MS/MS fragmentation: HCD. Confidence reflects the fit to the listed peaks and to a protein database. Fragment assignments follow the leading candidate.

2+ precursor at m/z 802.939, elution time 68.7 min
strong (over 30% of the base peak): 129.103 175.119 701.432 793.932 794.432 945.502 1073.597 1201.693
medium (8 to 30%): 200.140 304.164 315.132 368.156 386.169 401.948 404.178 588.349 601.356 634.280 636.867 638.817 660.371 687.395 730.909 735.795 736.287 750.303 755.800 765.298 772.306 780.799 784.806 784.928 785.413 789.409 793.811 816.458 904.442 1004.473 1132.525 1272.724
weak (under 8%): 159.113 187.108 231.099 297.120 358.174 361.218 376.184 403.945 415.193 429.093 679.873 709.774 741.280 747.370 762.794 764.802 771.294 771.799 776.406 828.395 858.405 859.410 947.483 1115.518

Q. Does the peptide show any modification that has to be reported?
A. No modification to report.

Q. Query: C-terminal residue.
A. Arginine, written R.

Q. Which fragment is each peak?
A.
175.12 → y1
361.22 → y3
588.35 → y5
701.43 → y6
816.46 → y7
945.50 → y8
1073.60 → y9
1201.69 → y10
601.36 → y10^2
1272.72 → y11
636.87 → y11^2
687.40 → y12^2
730.91 → y13^2
404.18 → b5
660.37 → b7
789.41 → b8
904.44 → b9
315.13 → b4-H2O
386.17 → b5-H2O
376.18 → a5
793.93 → precursor-H2O^2
794.43 → precursor-NH3^2
159.11 → internal SV-CO
187.11 → internal SV
200.14 → internal AK

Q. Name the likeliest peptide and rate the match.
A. GSSTAKKEDINLSVR
Confidence: firm